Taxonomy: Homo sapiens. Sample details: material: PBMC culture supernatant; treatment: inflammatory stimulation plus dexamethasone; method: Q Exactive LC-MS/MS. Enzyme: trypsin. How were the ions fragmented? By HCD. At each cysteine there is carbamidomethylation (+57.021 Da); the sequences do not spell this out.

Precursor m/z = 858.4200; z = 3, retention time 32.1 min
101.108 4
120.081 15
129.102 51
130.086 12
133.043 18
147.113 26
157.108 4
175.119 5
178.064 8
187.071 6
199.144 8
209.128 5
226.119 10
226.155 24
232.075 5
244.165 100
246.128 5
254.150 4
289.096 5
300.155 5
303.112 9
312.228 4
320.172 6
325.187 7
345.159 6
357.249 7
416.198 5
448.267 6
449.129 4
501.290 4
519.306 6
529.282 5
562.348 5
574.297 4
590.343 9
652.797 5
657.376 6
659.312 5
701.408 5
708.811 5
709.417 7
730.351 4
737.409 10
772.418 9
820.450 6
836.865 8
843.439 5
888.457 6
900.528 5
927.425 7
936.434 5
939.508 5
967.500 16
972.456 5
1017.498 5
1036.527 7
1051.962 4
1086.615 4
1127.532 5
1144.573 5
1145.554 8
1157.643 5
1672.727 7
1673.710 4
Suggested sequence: RYKAAFTECCQAADKAACLLPK with an M+1 precursor, probability 90%
Explained intensity: 74%
Residues whose order the peaks leave open: R1-Y2, T7-E8, C10-Q11, A13-D14, K15-A16, A17-C18
Fragment annotation: 101.108 -> imm. K | 120.081 -> imm. F | 129.102 -> y1-H2O | 130.086 -> y1-NH3 | 133.043 -> imm. C(cam) | 147.113 -> y1 | 187.071 -> AD internal | 226.155 -> y2-H2O | 232.075 -> AC internal | 244.165 -> y2 | 289.096 -> CQ internal | 303.112 -> AAC internal | 320.172 -> b2 | 345.159 -> ACL internal | 357.249 -> y3 | 416.198 -> AACL internal | 448.267 -> b3 | 449.129 -> CCQ internal | 501.290 -> b4-H2O | 519.306 -> b4 | 562.348 -> a5 | 590.343 -> b5 | 701.408 -> y6 | 709.417 -> a6 | 737.409 -> b6 | 820.450 -> b7-H2O | 836.865 -> b14^2 | 900.528 -> y8 | 927.425 -> b16-H2O^2 | 936.434 -> b16^2 | 939.508 -> a8 | 967.500 -> b8 | 1051.962 -> b18^2 | 1086.615 -> y10 | 1127.532 -> b9 | 1157.643 -> y11 | 1672.727 -> b14